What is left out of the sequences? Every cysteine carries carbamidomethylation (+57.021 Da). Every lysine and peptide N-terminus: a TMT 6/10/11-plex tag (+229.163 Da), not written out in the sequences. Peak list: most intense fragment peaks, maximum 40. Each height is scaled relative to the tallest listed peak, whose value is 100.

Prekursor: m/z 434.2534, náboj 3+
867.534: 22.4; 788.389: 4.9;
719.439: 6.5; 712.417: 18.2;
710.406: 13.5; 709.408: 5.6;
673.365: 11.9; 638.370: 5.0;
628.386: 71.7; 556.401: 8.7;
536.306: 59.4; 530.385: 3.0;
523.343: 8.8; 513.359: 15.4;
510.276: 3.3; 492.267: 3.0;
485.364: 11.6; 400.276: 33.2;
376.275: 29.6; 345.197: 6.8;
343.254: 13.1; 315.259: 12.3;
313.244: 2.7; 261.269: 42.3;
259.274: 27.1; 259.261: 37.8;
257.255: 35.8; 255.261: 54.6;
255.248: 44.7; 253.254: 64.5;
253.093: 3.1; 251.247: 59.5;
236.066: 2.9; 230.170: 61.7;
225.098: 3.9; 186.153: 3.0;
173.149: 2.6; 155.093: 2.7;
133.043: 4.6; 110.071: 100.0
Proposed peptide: IGLDHCK
Probability correct: 99%
PTMs: only the fixed ones
Error: +0.7 ppm
Share of listed intensity explained: 47%
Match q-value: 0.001
From protein: RNA helicase (MGAL_10B055358, A0A8B6C6W9)
Location: 502-508
Interpreted peaks: H immonium (110.071) | C(cam) immonium (133.043) | intact tag (230.170) | a1+ (315.259) | b1+ (343.254) | y1+ (376.275) | b2+ (400.276) | a3+ (485.364) | b3+ (513.359) | y2+ (536.306) | b4+ (628.386) | y3+ (673.365) | y4+ (788.389)

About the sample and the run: The analysed material came from Mytilus galloprovincialis. Proteins were subjected to digestion with trypsin. Acquisition was done on LTQ Orbitrap Elite.